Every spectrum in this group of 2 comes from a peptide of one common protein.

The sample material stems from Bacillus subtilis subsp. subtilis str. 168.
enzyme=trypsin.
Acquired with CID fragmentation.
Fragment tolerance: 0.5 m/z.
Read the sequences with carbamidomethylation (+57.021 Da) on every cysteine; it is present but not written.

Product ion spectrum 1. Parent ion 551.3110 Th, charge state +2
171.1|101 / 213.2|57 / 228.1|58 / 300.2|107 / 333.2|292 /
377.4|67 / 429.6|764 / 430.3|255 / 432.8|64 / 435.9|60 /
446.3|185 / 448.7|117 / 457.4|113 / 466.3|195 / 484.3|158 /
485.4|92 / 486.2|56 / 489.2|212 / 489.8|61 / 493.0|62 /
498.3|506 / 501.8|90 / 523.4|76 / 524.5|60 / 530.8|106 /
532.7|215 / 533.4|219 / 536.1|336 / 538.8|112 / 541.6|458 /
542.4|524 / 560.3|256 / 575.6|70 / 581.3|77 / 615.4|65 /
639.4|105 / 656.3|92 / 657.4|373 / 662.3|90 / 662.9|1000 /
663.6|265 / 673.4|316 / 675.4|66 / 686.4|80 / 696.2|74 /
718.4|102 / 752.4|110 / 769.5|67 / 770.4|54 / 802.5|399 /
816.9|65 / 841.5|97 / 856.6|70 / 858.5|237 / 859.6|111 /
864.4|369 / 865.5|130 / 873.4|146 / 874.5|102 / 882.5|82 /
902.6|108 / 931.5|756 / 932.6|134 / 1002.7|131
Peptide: VAEELNLSVK [0.99]
Peak labels:
171.1	b2
228.1	y2-18
300.2	b3
333.2	y3
446.3	y4
466.3	y8(2+)
501.8	y9(2+)
542.4	precursor-18(2+)
560.3	y5
639.4	b6-17
656.3	b6
673.4	y6
752.4	b7-17
769.5	b7
802.5	y7
856.6	b8
931.5	y8
932.6	y8 iso1
1002.7	y9

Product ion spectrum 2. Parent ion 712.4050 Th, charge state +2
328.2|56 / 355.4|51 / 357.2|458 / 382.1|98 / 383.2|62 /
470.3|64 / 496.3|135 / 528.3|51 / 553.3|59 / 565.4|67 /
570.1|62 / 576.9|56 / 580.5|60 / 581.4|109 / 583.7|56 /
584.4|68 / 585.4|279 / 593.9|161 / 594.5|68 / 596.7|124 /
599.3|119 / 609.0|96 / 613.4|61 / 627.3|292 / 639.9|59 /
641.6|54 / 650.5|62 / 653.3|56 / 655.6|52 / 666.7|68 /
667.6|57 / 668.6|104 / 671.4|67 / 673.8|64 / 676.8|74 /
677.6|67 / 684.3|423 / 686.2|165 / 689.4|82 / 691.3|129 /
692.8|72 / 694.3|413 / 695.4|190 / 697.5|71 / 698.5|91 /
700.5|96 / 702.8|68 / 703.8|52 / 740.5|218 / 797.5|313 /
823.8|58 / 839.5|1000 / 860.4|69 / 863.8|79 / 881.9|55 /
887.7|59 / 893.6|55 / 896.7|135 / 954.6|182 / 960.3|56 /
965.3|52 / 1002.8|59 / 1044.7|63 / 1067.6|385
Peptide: ELADVVLVDIPQL [0.99]
Peak labels:
357.2	y3
470.3	y4
528.3	b5
585.4	y5
599.3	a6
627.3	b6
684.3	y6
740.5	b7
797.5	y7
839.5	b8
896.7	y8
954.6	b9
1067.6	b10

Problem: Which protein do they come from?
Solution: Malate dehydrogenase (mdh, P49814).

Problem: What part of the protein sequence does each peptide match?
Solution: ELADVVLVDIPQL (28-40), VAEELNLSVK (161-170).

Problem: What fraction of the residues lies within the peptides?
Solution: Covered residues: 23/312 (7%).